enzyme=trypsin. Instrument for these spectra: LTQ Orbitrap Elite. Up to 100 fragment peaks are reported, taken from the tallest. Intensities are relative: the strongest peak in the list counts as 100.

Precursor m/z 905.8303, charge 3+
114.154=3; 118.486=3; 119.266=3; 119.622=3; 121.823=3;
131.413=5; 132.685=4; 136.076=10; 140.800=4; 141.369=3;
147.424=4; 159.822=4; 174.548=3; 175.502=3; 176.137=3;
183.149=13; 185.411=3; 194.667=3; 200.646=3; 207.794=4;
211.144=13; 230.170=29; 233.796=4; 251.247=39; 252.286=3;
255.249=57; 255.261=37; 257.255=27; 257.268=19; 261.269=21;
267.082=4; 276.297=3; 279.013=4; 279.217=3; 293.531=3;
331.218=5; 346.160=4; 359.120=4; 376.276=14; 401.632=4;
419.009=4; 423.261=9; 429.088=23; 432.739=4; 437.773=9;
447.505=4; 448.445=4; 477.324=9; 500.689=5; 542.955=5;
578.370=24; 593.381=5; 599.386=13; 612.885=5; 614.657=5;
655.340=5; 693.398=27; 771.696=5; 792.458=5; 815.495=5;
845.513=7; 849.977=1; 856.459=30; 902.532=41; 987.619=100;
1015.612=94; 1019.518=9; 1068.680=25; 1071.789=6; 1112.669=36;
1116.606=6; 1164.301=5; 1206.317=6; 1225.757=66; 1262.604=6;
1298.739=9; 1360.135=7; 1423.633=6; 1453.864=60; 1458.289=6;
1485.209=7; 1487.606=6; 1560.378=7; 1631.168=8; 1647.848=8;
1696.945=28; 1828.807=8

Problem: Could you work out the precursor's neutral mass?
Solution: Applying (m/z − 1.00728) × 3 yields 2714.469 Da.

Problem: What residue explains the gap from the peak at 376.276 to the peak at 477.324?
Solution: Peak-to-peak difference 101.048; matches threonine (T), residue mass 101.048.

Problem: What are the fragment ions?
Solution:
- y1, 376.276
- y2, 477.324
- y3, 578.370
- y4, 693.398
- y5, 856.459
- y6, 1019.518
- y8, 1262.604
- b3, 845.513
- b3^2+, 423.261
- b4, 902.532
- b5, 1015.612
- b6, 1112.669
- b7, 1225.757
- b9, 1453.864
- b11, 1696.945
- a1, 331.218
- a5, 987.619
- int. LP-CO, 183.149
- int. LP, 211.144
- int. DEN, 359.120
- Imm-Y, 136.076
- tag ion, 230.170

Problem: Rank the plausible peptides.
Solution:
* [TMT6plex]-EK[TMT6plex]EGLPLIDENYYDTTK[TMT6plex]	0.99